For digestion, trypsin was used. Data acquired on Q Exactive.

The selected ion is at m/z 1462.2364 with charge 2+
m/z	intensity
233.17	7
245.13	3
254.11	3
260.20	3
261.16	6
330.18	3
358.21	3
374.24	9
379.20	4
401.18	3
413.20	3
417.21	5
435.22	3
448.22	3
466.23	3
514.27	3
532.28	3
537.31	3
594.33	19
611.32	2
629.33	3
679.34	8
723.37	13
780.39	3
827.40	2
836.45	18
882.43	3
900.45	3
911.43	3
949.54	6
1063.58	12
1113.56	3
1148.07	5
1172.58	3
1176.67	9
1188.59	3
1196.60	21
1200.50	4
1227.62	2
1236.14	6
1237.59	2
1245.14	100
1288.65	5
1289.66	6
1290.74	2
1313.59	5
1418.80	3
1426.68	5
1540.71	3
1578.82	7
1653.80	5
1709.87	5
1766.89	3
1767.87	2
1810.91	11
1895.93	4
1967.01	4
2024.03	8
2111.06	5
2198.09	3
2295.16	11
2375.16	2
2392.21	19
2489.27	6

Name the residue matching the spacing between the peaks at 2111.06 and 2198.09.
Peak-to-peak difference 87.03; matches serine (S), residue mass 87.03.

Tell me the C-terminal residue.
Lysine, written K.

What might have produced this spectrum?
FISSPPPSSGGVTMC[Carbamidomethyl]EILNILEGYNLK
Assignment confidence: 99%

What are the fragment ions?
260.20 -> y2, 374.24 -> y3, 537.31 -> y4, 594.33 -> y5, 723.37 -> y6, 836.45 -> y7, 949.54 -> y8, 1063.58 -> y9, 1176.67 -> y10, 1418.80 -> y12, 1578.82 -> y13, 1709.87 -> y14, 1810.91 -> y15, 1967.01 -> y17, 2024.03 -> y18, 2111.06 -> y19, 2198.09 -> y20, 2295.16 -> y21, 1148.07 -> y21++, 2392.21 -> y22, 1196.60 -> y22++, 2489.27 -> y23, 1245.14 -> y23++, 1288.65 -> y24++, 261.16 -> b2, 435.22 -> b4, 532.28 -> b5, 629.33 -> b6, 900.45 -> b9, 1113.56 -> b12, 2375.16 -> y22-NH3, 1236.14 -> y23-H2O++, 330.18 -> b3-H2O, 417.21 -> b4-H2O, 514.27 -> b5-H2O, 611.32 -> b6-H2O, 882.43 -> b9-H2O, 233.17 -> a2, 379.20 -> internal SPPP, 448.22 -> internal GYNL, 466.23 -> internal PPPSS

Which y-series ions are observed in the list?
y2, y3, y4, y5, y6, y7, y8, y9, y10, y12, y13, y14, y15, y17, y18, y19, y20, y21, y22, y23 and y24.

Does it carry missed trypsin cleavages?
None were missed.

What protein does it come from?
Glutathione hydrolase proenzyme (ggt, A0A6L9JMZ4), residues 271 to 297.